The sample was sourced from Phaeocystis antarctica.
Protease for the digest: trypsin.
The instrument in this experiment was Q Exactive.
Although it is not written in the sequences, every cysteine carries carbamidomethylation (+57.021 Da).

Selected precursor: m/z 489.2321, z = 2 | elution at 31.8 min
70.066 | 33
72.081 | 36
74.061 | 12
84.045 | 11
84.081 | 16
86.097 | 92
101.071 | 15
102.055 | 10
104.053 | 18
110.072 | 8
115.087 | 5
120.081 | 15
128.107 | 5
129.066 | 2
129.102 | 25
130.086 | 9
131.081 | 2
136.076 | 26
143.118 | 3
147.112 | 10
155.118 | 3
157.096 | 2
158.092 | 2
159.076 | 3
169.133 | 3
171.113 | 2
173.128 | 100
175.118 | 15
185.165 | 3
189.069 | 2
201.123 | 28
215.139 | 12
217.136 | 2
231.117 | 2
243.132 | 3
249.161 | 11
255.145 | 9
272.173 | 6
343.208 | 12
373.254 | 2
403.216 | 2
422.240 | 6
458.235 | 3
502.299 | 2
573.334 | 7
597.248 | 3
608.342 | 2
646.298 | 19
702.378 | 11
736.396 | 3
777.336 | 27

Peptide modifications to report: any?
No, none to report.

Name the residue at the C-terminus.
R (arginine).

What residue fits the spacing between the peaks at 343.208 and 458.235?
That is a gap of 115.027, so it matches aspartate (D) (residue mass 115.027).

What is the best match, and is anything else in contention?
1. TVMGMDAPR (0.99)

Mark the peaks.
175.118 -> y1 +R, 272.173 -> y2 +P, 343.208 -> y3 +A, 458.235 -> y4 +D, 646.298 -> y6 +GM, 777.336 -> y7 +M, 201.123 -> b2 +TV, 158.092 -> y1-NH3, 255.145 -> y2-NH3, 74.061 -> a1, 173.128 -> a2, 189.069 -> int(MG), 231.117 -> int(VM), 70.066 -> imm P, 72.081 -> imm V, 104.053 -> imm M